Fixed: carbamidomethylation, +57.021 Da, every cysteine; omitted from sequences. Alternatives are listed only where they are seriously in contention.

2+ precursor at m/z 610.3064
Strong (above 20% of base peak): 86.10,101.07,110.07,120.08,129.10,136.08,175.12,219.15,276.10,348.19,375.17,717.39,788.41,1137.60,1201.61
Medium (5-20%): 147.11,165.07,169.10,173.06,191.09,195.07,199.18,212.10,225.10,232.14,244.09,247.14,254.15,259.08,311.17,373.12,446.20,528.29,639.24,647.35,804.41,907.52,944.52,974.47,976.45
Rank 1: QM[Oxidation]NLNESVLR
ID confidence: high
Other candidates: none
Error: -3.6 ppm | Share of listed intensity explained: 31% | Backbone bonds with an ion: 3 of 9 | Protein: Small ribosomal subunit protein bS6 (rpsF, A0ABY3Z2J7) | Protein's organism: Streptomyces rimosus
Matched peaks:
- y1, 175.12
- y6, 717.39
- y8, 944.52
- b2, 276.10
- b2-CH4SO, 212.10
- b2-NH3, 259.08
- b3-NH3, 373.12
- a1, 101.07
- internal-M[Oxidation]NL, 375.17
- imm. L/I, 86.10

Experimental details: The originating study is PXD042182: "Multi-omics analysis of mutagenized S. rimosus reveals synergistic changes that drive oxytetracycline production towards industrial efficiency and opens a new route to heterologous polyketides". The sample was sourced from Streptomyces rimosus subsp. rimosus. Glass-bead lysis in ammonium bicarbonate, trifluoroethanol, DTT/iodoacetamide, trypsin digestion, SepPak cleanup; nanoLC C18 67 min gradient on Q Exactive Plus, data-dependent top 10 HCD; MaxQuant label-free quantification. Conditions of this sample: material: cells. Peptides were generated by digestion with trypsin. Fragment m/z values are singly charged equivalents where a charge could be assigned, and as recorded otherwise.